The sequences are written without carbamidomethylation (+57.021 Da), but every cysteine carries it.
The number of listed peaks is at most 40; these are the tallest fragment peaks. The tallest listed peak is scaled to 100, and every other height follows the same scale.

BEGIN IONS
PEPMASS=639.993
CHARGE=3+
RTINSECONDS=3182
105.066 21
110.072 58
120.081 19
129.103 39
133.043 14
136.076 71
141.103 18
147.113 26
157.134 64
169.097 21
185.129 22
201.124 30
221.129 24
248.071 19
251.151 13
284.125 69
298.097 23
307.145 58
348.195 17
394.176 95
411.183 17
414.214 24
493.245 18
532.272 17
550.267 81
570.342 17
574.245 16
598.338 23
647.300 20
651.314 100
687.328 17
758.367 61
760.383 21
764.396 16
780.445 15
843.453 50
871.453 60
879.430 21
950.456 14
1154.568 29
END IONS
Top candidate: ALYLHCLPADITGVSCK (99%)
Modified residues: only the fixed ones
Calculated mass: 1916.9488 Da
Bond coverage: 14 of 16
Observed mass: 1916.957 Da
Peak annotations: H immonium at 110.072 | y1-H2O at 129.103 | C(cam) immonium at 133.043 | Y immonium at 136.076 | internal PA-CO at 141.103 | y1 at 147.113 | a2 at 157.134 | internal PA at 169.097 | b2 at 185.129 | internal SC at 248.071 | internal LH at 251.151 | internal PAD at 284.125 | internal HC at 298.097 | y2 at 307.145 | b3 at 348.195 | y3 at 394.176 | internal LHC at 411.183 | internal YLH at 414.214 | y4 at 493.245 | y5 at 550.267 | a5 at 570.342 | internal YLHC at 574.245 | b5 at 598.338 | y6 at 651.314 | b6 at 758.367 | y7 at 764.396 | a7 at 843.453 | b7 at 871.453 | y8 at 879.430 | y9 at 950.456 | b10 at 1154.568

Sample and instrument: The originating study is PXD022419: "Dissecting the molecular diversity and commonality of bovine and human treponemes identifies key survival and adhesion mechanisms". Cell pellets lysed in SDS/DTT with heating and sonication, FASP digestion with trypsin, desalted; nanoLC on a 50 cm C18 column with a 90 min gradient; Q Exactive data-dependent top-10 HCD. Proteins were cut into peptides with trypsin. These spectra were measured on Q Exactive.